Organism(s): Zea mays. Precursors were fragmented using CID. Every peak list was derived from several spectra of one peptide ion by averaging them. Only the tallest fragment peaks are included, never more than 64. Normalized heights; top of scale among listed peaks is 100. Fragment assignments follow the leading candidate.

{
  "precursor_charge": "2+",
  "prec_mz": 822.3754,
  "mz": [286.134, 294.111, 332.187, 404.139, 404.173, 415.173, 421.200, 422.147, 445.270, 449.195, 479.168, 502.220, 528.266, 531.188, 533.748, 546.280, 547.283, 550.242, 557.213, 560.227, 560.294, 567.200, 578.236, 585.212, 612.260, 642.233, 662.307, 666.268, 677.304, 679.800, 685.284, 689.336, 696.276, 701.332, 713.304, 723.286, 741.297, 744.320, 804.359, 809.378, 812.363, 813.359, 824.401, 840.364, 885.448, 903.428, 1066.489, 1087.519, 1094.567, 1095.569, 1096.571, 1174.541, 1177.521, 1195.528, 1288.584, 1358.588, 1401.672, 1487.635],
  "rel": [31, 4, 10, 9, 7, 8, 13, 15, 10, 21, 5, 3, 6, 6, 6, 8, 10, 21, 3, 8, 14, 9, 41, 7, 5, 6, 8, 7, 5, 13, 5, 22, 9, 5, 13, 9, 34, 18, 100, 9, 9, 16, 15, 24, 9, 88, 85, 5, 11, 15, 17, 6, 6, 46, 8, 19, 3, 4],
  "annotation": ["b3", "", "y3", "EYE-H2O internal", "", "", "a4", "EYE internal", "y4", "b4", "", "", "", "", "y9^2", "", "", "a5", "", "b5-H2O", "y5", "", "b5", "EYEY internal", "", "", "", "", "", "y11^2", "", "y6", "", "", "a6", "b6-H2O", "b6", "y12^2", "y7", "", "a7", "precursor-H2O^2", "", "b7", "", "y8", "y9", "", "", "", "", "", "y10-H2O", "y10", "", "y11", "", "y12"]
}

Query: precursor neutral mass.
The expression (m/z − 1.00728) × 2 evaluates to 1642.736 Da.

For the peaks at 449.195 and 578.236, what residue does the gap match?
Measured gap 129.041 versus residue mass 129.043: a match to glutamate (E).

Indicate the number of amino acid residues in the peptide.
The peptide is 14 residues long.

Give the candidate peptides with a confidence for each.
- GVEYEYVDEDLANK, 0.99

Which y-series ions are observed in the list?
y3, y4, y5, y6, y7, y8, y9, y10, y11 and y12.